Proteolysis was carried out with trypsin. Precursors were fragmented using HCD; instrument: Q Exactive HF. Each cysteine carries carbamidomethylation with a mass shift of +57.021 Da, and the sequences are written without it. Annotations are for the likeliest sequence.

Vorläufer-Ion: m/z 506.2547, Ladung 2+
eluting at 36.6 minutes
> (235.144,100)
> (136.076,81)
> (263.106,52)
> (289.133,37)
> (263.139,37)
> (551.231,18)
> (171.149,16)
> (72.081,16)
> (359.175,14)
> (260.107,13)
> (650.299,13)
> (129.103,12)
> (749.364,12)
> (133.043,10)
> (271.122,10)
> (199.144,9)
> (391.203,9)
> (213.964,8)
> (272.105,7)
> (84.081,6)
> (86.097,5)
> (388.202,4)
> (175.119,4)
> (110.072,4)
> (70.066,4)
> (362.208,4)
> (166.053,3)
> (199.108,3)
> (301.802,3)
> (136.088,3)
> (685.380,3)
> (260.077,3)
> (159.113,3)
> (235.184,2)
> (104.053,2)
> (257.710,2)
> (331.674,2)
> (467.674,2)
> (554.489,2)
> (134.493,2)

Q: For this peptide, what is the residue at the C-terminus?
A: Residue: methionine (M).

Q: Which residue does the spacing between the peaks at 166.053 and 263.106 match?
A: The residue mass of proline (P) is 97.053, which matches the gap of 97.053.

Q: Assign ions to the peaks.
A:
166.053,y1 +M[Oxidation]
263.106,y2 +P
391.203,y3 +K
551.231,y4 +C
650.299,y5 +V
749.364,y6 +V
263.139,b2 +YV
362.208,b3 +V
199.108,y2-CH4SO
235.144,a2
171.149,int(VV-CO)
199.144,int(VV)
260.107,int(VC)
289.133,int(CK)
359.175,int(VVC)
388.202,int(VCK)
70.066,imm(P)
72.081,imm(V)
84.081,imm(K-NH3)
104.053,imm(M)
133.043,imm(C(cam))
136.076,imm(Y)

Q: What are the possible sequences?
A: YVVVCKPM[Oxidation], probability 0.98

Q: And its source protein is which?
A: Rhodopsin (RHO, P02699, Bos taurus), residues 136 to 143; it is shared, with other genes numbering 1.

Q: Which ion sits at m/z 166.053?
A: m/z 166.053, ion y1, the last residue (M), charge 1+.

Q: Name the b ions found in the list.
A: b2 and b3.

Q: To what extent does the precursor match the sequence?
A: We calculate m/z 506.2537, so the error is +1.9 ppm.